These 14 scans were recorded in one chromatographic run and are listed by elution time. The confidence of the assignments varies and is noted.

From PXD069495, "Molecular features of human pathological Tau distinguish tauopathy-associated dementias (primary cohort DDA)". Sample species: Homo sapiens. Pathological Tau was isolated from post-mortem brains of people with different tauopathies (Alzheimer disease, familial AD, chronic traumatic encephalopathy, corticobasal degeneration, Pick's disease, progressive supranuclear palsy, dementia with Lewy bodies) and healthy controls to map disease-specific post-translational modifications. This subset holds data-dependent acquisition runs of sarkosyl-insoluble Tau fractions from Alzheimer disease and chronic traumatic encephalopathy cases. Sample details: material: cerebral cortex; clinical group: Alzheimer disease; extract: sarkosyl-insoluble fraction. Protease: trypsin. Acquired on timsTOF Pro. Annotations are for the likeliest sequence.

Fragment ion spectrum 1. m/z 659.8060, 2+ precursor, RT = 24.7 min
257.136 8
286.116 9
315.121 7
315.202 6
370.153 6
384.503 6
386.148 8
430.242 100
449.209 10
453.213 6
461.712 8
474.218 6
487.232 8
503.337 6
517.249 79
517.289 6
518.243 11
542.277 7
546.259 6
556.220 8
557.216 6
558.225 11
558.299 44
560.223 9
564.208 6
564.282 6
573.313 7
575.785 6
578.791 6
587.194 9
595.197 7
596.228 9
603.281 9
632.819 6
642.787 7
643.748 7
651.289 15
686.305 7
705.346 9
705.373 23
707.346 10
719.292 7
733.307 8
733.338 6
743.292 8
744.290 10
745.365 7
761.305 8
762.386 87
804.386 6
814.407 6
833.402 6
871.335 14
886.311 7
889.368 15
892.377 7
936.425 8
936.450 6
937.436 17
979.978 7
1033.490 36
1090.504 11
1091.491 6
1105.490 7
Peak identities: 430.24 is y4, 558.30 is y5, 705.37 is y6, 762.39 is y7, 936.43 is y8, 1033.49 is y9, 517.25 is y9^2+, 1090.50 is y10, 286.12 is b5, 557.22 is b7, 761.31 is b9, 889.37 is b10, 745.37 is y7-NH3, 596.23 is b8-H2O, 743.29 is b9-H2O, 871.34 is b10-H2O, 733.31 is a9, 651.29 is p-NH3^2+, 386.15 is internal-GGPC[Propionamide]
Peptide candidates:
  GGGGGPC[Propionamide]GFQPASR, probability 99%
Share of listed intensity explained: 60% | From protein: Transcriptional regulator protein Pur-beta (PURB, Q96QR8)

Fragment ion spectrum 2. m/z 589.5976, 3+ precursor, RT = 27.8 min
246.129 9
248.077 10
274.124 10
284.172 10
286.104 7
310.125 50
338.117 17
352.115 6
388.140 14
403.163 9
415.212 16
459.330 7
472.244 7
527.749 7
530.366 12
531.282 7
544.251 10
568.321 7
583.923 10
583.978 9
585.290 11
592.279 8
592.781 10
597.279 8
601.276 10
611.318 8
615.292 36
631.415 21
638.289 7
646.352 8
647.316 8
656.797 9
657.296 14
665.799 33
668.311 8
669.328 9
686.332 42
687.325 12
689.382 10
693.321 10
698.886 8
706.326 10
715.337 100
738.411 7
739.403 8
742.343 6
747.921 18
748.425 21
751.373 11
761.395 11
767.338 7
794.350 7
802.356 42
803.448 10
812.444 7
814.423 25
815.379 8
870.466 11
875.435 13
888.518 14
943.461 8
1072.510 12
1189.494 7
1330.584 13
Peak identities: 284.17 is y2, 415.21 is y3, 544.25 is y4, 615.29 is y5, 686.33 is y6, 814.42 is y7, 943.46 is y8, 472.24 is y8^2+, 1072.51 is y9, 601.28 is y10^2+, 1330.58 is y11, 665.80 is y11^2+, 715.34 is y12^2+, 802.36 is y13^2+, 338.12 is b2, 597.28 is y5-H2O, 668.31 is y6-H2O, 527.75 is y9-H2O^2+, 592.28 is y10-H2O^2+, 656.80 is y11-H2O^2+, 657.30 is y11-NH3^2+, 706.33 is y12-H2O^2+, 310.13 is a2, 583.92 is p-NH3^3+, 246.13 is internal-C[Propionamide]V-CO, 274.12 is internal-C[Propionamide]V, 403.16 is internal-C[Propionamide]VE, 592.78 is y10-H2O^2+ 13C
Peptide candidates:
  YC[Propionamide]VEEEEKAAEMHK, probability 99%
Share of listed intensity explained: 60% | From protein: General transcription factor II-I (GTF2I, P78347)
Likely co-fragmented peptide: SGQVEHLQQETAALKK [z=3] - 459.33 is y4, 530.37 is y5, 631.42 is y6, 638.29 is b6, 751.37 is b7, 888.52 is y8

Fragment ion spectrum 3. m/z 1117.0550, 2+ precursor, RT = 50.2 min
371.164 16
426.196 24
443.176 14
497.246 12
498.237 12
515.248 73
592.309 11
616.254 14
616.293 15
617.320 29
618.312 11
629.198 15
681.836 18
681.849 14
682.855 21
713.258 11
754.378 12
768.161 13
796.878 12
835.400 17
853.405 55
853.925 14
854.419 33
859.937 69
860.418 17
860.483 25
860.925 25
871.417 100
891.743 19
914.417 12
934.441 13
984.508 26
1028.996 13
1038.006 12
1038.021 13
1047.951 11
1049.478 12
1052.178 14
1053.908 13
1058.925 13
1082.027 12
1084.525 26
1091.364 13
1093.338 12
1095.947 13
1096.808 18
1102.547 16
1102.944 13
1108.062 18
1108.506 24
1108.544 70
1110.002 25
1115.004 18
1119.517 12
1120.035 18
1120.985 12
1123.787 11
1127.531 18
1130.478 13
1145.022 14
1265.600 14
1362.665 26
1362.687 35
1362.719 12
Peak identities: 617.32 is y6, 984.51 is y11, 1362.69 is y15, 681.85 is y15^2+, 859.94 is y19^2+, 1038.02 is y23^2+, 515.25 is b6, 871.42 is b10, 853.41 is b10-H2O, 1108.06 is p-H2O^2+, 1108.54 is p-NH3^2+
Peptide candidates:
  ASPTGTPGTTPPPSPGGGVGGAAWR, probability 60%

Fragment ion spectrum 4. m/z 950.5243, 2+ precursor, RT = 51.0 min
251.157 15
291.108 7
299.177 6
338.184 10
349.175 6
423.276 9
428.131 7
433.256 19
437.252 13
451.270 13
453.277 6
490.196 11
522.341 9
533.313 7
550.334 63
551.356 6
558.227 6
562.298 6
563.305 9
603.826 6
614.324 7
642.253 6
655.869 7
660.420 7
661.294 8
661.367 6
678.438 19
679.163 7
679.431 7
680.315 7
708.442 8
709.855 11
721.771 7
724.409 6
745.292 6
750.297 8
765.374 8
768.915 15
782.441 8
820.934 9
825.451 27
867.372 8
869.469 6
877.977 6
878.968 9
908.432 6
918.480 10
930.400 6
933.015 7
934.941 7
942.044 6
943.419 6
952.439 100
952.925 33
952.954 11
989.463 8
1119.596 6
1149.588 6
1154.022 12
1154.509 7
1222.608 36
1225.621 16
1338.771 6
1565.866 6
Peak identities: 562.30 is y4, 661.37 is y5, 1222.61 is y10, 825.45 is y14^2+, 338.18 is b3, 451.27 is b4, 550.33 is b5, 678.44 is b6, 820.93 is b14^2+, 433.26 is b4-H2O, 660.42 is b6-H2O, 522.34 is a5, 437.25 is internal-HSLV
Peptide candidates:
  LHSLVKPSVDYVC[Propionamide]QLK, probability 98%
Share of listed intensity explained: 32% | From protein: Glutathione S-transferase LANCL1 (LANCL1, O43813)

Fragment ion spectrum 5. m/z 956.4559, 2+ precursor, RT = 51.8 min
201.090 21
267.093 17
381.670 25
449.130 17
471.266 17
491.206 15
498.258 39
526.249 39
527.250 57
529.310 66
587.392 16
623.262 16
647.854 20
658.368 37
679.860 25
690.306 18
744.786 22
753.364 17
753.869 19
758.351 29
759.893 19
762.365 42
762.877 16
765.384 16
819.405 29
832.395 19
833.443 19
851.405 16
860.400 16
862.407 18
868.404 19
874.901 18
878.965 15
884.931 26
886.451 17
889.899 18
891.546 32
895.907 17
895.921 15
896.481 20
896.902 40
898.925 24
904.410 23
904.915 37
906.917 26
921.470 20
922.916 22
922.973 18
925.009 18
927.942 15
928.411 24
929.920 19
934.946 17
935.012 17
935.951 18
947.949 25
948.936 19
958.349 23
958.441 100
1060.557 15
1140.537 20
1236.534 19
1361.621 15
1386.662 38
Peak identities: 529.31 is y5, 1060.56 is y10, 1386.66 is y13, 762.37 is y14^2+, 526.25 is b4, 753.36 is y14-H2O^2+, 1236.53 is b11-H2O, 860.40 is b16-H2O^2+, 947.95 is p-NH3^2+, 753.87 is y14-H2O^2+ 13C
Peptide candidates:
  C[Propionamide]TLHPNDSLAMEGPLSR, probability 90%
Share of listed intensity explained: 19% | From protein: Lethal(2) giant larvae protein homolog 1 (LLGL1, Q15334)

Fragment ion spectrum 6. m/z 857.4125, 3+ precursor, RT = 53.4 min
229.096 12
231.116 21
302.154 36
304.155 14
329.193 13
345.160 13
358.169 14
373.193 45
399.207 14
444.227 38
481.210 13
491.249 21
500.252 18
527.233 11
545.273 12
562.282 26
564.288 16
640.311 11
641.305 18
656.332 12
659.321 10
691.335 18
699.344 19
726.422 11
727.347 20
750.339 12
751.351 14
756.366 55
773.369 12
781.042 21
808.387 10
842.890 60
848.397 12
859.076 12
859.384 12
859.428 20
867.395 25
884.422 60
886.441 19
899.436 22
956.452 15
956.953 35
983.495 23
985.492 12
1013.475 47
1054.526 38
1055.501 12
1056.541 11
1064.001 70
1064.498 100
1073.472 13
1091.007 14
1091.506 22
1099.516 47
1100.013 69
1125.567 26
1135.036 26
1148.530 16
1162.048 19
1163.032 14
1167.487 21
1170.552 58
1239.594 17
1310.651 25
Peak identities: 491.25 is y4, 562.28 is y5, 699.34 is y6, 756.37 is y7, 884.42 is y8, 983.50 is y9, 1054.53 is y10, 1125.57 is y11, 1239.59 is y12, 1310.65 is y13, 691.34 is y14^2+, 842.89 is y16^2+, 899.44 is y17^2+, 956.45 is y18^2+, 1013.48 is y19^2+, 1064.00 is y20^2+, 1099.52 is y21^2+, 1135.04 is y22^2+, 1170.55 is y23^2+, 231.12 is b2, 302.15 is b3, 373.19 is b4, 444.23 is b5, 545.27 is b6, 659.32 is b7, 773.37 is b8, 886.44 is b9, 867.40 is y8-NH3, 1055.50 is y20-NH3^2+, 1091.01 is y21-NH3^2+, 1162.05 is y23-NH3^2+, 641.31 is b7-H2O, 229.10 is internal-NN, 1064.50 is y20^2+ 13C, 1091.51 is y21-NH3^2+ 13C, 1100.01 is y21^2+ 13C
Peptide candidates:
  MVAAATNNLC[Propionamide]EAANAAVQGHASQEK, probability 99%
Share of listed intensity explained: 74% | From protein: Talin-1 (TLN1, Q9Y490)

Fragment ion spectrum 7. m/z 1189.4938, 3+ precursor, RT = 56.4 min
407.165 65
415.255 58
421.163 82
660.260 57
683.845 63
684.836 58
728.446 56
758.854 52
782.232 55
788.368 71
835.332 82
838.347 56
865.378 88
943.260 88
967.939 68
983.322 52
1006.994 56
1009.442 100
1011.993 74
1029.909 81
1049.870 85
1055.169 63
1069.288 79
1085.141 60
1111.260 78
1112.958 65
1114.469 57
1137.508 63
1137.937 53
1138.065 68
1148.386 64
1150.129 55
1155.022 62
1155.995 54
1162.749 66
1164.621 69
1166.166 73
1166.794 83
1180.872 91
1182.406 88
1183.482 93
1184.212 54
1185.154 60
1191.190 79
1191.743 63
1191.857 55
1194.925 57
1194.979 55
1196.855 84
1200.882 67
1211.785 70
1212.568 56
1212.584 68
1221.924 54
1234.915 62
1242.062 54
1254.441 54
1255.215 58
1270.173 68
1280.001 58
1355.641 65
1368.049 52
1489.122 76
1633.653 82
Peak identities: 728.45 is y6, 683.85 is y11^2+, 1009.44 is y16^2+, 1155.02 is y18^2+, 1183.48 is p-H2O^3+
Peptide candidates:
  C[Propionamide]QC[Propionamide]DELC[Propionamide]SYYQSC[Propionamide]C[Propionamide]TDYTAEC[Propionamide]KPQVTR, probability 60%

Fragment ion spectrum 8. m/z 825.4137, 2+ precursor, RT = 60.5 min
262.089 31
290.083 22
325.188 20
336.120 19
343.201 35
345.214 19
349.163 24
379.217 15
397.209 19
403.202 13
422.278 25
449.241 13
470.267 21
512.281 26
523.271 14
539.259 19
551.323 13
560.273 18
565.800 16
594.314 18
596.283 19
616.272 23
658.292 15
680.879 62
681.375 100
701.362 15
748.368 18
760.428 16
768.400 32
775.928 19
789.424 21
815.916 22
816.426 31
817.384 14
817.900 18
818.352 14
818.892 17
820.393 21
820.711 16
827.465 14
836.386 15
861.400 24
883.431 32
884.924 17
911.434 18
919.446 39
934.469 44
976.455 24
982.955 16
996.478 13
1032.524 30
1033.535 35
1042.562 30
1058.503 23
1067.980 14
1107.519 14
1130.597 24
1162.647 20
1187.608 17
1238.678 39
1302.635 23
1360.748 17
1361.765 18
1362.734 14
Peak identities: 422.28 is y3, 551.32 is y4, 1162.65 is y10, 1360.75 is y12, 680.88 is y12^2+, 290.08 is b2, 658.29 is b6, 262.09 is a2, 681.38 is y12^2+ 13C
Peptide candidates:
  DC[Propionamide]PTGILNVDEFKK, probability 90%
Share of listed intensity explained: 21% | From protein: Neuron-specific calcium-binding protein hippocalcin (HPCA, P84074)

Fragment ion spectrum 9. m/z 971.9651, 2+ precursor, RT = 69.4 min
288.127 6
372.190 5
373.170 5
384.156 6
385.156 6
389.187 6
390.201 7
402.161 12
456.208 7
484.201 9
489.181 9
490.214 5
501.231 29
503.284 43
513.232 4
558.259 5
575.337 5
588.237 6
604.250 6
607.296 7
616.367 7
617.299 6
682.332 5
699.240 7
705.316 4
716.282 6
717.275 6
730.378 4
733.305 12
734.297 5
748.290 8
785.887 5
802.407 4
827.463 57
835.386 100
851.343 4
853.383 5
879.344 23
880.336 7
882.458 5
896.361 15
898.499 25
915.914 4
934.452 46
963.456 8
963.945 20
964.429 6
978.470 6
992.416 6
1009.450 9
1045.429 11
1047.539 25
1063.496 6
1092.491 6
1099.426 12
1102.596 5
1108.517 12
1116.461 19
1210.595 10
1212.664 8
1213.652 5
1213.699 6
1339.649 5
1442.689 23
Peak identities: 607.30 is y5, 835.39 is y7, 934.45 is y8, 1047.54 is y9, 1210.60 is y10, 1339.65 is y11, 490.21 is b4, 604.25 is b5, 733.31 is b6, 896.36 is b7, 1009.45 is b8, 1108.52 is b9, 716.28 is b6-NH3, 879.34 is b7-NH3, 992.42 is b8-NH3, 963.46 is p-NH3^2+, 588.24 is internal-PMTEE
Peptide candidates:
  LMMNNEYIVPMTEETK, probability 90%
Share of listed intensity explained: 39% | From protein: Ryanodine receptor 2 (RYR2, Q92736)

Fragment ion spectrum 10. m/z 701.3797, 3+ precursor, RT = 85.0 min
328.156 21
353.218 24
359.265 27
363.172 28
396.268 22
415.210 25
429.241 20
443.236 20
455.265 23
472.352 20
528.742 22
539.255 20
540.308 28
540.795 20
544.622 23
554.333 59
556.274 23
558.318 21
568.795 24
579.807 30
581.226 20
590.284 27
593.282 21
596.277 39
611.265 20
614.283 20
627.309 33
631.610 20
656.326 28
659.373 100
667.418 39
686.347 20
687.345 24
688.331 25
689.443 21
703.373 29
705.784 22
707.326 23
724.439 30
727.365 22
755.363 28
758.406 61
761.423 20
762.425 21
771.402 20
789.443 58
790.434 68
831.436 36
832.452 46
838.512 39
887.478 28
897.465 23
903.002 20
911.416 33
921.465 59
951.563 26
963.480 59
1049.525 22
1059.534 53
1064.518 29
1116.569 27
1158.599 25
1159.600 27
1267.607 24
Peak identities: 359.27 is y3, 472.35 is y4, 789.44 is y7, 963.48 is y8, 1064.52 is y9, 554.33 is b5, 667.42 is b6, 724.44 is b7, 951.56 is b9
Peptide candidates:
  AILQQLGLNSTC[Propionamide]DDSILVK, probability 99%
Share of listed intensity explained: 18% | From protein: Hexokinase-1 (HK1, P19367)
Likely co-fragmented peptide: FTANVGIQIVGDDLTVTNPK [z=3] - 659.37 is y6, 831.44 is b8, 1059.53 is y10, 1158.60 is y11

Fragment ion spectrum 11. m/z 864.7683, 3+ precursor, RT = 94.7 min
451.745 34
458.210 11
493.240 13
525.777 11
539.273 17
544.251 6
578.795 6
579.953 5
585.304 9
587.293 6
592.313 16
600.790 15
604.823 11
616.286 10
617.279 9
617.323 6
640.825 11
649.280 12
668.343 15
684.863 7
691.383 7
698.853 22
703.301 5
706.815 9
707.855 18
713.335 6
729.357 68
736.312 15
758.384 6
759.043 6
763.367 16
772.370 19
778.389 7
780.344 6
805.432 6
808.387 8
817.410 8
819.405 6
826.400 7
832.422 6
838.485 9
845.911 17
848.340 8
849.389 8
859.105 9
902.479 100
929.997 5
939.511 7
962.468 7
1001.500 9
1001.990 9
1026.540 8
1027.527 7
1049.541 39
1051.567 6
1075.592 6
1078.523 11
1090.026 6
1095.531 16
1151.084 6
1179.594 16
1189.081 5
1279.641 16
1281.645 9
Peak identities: 493.24 is y4, 592.31 is y5, 691.38 is y6, 805.43 is y7, 902.48 is y8, 451.75 is y8^2+, 1049.54 is y9, 1279.64 is y11, 729.36 is b6, 826.40 is b7, 939.51 is b8, 1026.54 is b9, 600.79 is b10^2+, 707.86 is b12^2+, 772.37 is b13^2+, 845.91 is b14^2+, 838.49 is y8-CH4SO, 808.39 is b7-H2O, 698.85 is b12-H2O^2+, 763.37 is b13-H2O^2+, 859.11 is p-NH3^3+, 585.30 is internal-PISC[Propionamide]L
Peptide candidates:
  TYHDVIPISC[Propionamide]LTEFPNVVQM[Oxidation]AK, probability 99%
Share of listed intensity explained: 56% | From protein: Rap1 GTPase-activating protein 1 (RAP1GAP, P47736)

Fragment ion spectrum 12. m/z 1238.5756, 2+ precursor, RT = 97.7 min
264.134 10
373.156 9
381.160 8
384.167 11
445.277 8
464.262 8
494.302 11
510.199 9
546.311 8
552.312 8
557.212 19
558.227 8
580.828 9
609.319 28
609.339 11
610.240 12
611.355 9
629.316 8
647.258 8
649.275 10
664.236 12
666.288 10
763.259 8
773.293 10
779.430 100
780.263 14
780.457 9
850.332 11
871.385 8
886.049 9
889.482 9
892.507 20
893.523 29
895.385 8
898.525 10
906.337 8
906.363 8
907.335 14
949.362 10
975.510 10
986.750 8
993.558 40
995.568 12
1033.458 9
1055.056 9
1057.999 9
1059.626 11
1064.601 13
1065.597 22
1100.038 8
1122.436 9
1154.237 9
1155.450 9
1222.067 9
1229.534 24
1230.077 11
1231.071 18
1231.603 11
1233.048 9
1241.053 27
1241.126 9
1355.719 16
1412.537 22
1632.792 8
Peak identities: 494.30 is y4, 609.32 is y5, 779.43 is y7, 892.51 is y8, 993.56 is y9, 1064.60 is y10, 1355.72 is y12, 557.21 is b4, 906.34 is b7, 1412.54 is b11, 773.29 is b6-H2O, 1230.08 is p-NH3^2+
Peptide candidates:
  FMYDSFDNTYQATIGIDFLSK, probability 90%
Share of listed intensity explained: 35%

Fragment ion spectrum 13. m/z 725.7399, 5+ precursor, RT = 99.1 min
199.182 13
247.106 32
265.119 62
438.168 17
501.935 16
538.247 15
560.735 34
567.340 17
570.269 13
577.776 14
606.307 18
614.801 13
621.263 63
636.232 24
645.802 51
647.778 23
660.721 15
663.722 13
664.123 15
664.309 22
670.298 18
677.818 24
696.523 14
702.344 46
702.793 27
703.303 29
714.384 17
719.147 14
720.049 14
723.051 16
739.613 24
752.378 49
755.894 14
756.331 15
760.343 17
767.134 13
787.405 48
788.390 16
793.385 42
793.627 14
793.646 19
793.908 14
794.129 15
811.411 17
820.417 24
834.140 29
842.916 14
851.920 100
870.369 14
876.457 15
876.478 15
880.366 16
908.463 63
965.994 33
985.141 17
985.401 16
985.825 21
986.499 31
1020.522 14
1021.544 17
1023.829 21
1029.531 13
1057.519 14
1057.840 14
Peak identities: 567.34 is y5, 714.38 is y6, 645.80 is y10^2+, 702.34 is y11^2+, 787.41 is y13^2+, 851.92 is y14^2+, 908.46 is y15^2+, 985.14 is y25^3+, 842.92 is y14-H2O^2+, 1020.52 is y17-NH3^2+, 438.17 is b3-H2O, 265.12 is a2
Peptide candidates:
  EYYSEADASHC[Propionamide]IQQILEAVLHC[Propionamide]HQM[Oxidation]GVVHR, probability 90%
Share of listed intensity explained: 31%

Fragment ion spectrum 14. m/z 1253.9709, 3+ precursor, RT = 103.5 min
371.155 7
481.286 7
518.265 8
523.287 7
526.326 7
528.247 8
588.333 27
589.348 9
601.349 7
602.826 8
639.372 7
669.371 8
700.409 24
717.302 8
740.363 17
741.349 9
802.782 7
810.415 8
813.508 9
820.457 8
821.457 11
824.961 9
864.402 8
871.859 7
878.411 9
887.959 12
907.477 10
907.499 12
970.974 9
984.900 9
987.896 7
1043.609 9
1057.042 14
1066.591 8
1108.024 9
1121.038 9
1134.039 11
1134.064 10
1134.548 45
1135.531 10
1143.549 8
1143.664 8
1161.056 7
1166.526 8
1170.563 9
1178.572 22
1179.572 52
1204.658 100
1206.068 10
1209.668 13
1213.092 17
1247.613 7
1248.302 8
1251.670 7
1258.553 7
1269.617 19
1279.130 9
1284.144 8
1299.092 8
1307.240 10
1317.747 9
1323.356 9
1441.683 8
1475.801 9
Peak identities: 523.29 is y5, 820.46 is y8, 907.50 is y9, 1204.66 is y12, 602.83 is y12^2+, 1317.75 is y13, 1475.80 is y15, 740.36 is b7, 1248.30 is p-NH3^3+, 639.37 is internal-PSVLLE
Peptide candidates:
  EQPGNTISAGQEDFPSVLLETAASLPSLSPLSAASFK, probability 60%